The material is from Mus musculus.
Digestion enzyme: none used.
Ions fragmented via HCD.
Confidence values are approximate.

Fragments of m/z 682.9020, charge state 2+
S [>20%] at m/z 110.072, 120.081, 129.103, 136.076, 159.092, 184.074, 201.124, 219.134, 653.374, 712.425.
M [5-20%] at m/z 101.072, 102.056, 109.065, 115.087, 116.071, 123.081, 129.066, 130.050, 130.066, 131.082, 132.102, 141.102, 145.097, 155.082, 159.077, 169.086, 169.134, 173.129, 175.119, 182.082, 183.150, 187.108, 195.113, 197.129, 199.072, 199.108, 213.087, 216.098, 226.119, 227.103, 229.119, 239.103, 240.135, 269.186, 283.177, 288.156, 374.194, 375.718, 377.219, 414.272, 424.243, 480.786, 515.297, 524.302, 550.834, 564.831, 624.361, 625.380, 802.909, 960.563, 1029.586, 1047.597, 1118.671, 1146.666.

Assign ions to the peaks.
- 653.374: b_6
- 219.134: y_2
- 201.124: y_2-H2O
- 712.425: y_7
- 1146.666: b_11
- 101.072: imm Q
- 625.380: a_6
- 1029.586: b_10-H2O
- 960.563: b_9
- 424.243: b_8++
- 375.718: b_7++
- 515.297: b_10-H2O++
- 1118.671: a_11
- 1047.597: b_10
- 524.302: b_10++
- 564.831: b_11-H2O++
- 624.361: b_12++
- 480.786: b_9++
- 288.156: int. SVT

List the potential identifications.
TRGPQLPPLSVTV
Match confidence: confident, 99%

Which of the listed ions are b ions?
b6, b7, b8, b9, b10, b11 and b12.

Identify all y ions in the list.
y2 and y7.